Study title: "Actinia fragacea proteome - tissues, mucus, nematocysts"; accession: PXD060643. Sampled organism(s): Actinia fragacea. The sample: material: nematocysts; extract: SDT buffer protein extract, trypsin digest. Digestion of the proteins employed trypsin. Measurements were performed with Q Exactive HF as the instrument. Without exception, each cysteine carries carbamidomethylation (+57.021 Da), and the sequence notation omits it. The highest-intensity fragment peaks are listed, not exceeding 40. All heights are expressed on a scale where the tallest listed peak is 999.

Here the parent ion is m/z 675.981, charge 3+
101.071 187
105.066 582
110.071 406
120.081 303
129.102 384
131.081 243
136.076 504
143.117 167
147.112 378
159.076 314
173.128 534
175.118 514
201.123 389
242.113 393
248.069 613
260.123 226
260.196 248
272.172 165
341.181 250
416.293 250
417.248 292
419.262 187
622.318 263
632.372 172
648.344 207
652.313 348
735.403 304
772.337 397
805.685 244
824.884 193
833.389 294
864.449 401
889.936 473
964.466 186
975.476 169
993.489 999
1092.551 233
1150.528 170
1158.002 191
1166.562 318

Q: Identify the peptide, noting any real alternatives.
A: SCLTNFHGMNMTTDKLR
Certainty: 0.99

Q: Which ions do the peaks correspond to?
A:
175.118,y1
416.293,y3
632.372,y5
1166.562,y10
652.313,y11 2+
833.389,y14 2+
889.936,y15 2+
248.069,b2
824.884,y14-NH3 2+
110.071,imm H
120.081,imm F
Probably co-isolated: SATVEELSGTMVK/2 at m/z 676.34, with y1 147.112, b2 159.076, b3 260.123, y6 622.318, y7 735.403, y8 864.449, y9 993.489, y10 1092.551